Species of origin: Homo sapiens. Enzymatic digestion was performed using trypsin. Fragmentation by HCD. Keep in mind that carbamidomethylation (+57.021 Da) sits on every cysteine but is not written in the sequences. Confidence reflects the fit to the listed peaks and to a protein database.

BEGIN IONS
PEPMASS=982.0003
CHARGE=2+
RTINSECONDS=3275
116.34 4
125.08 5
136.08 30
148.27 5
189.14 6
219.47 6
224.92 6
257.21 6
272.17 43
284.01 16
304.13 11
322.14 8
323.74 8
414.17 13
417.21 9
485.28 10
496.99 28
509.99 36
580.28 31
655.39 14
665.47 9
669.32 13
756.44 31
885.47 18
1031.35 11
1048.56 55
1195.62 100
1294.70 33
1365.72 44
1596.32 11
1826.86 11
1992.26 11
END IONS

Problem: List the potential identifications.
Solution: ASYYLAVFYETGLNVPR, 99%

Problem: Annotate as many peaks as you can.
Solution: 136.08: imm Y, 272.17: y2, 304.13: b3-H2O, 322.14: b3, 485.28: y4, 580.28: b5-H2O, 655.39: y6, 669.32: b6, 756.44: y7, 885.47: y8, 1048.56: y9, 1195.62: y10, 1294.70: y11, 1365.72: y12

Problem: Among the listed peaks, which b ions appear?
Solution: b3 and b6.